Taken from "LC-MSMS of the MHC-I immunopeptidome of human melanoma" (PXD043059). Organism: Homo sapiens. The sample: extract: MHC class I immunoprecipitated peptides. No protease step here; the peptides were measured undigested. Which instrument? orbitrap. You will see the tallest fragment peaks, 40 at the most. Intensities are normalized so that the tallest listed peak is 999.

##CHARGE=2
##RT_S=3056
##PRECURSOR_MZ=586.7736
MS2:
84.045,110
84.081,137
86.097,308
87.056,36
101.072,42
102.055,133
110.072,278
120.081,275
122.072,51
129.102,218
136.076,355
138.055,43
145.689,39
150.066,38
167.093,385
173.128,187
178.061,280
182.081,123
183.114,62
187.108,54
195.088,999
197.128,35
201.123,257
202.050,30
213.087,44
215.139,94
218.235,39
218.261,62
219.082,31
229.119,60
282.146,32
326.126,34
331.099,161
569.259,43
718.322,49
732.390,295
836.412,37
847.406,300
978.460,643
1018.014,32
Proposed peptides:
1. GHMDSRLDEL | 90%
Theoretical neutral mass: 1171.5292 Da
Precursor error: +3.0 ppm
Cleavages seen: 3 of 9
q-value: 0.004
Source protein: Bromodomain-containing protein 8 (BRD8, Q9H0E9)
Taxon: Homo sapiens
Measured neutral mass: 1171.533 Da
Order not shown by the fragments: G1-H2, S5-L10
Labelled peaks: 732.390 [y6] | 847.406 [y7] | 978.460 [y8] | 195.088 [b2] | 326.126 [b3] | 167.093 [a2] | 201.123 [internal-LD-28] | 229.119 [internal-LD] | 84.045 [imm. E-18] | 86.097 [imm. L/I] | 102.055 [imm. E] | 110.072 [imm. H]